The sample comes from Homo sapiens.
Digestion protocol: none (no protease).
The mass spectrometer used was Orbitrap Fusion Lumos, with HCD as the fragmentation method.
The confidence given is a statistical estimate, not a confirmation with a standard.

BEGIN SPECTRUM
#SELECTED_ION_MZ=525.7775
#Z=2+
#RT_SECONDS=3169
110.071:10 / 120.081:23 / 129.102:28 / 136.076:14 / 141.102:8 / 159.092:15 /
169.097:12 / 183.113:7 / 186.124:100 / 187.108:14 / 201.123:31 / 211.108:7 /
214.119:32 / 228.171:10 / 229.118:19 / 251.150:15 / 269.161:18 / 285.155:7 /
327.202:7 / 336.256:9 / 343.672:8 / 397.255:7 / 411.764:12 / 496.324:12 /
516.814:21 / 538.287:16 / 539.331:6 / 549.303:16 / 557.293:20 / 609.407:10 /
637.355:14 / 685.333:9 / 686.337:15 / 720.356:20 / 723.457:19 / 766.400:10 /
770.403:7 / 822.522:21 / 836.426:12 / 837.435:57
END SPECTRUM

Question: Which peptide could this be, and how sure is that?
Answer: NVAEVKEYV
How sure: 0.99
Other contenders: none in contention

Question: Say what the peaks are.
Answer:
Y immonium 136.076
a2 186.124
b2 214.119
b3 285.155
y4 538.287
y5 637.355
y6 766.400
b7 770.403
y7 837.435
Probably mixed in: EVVNIVKHL, 2+, precursor 525.82. Ions: b2 229.118, y2 269.161, y3 397.255, y4 496.324, y5 609.407, y7 822.522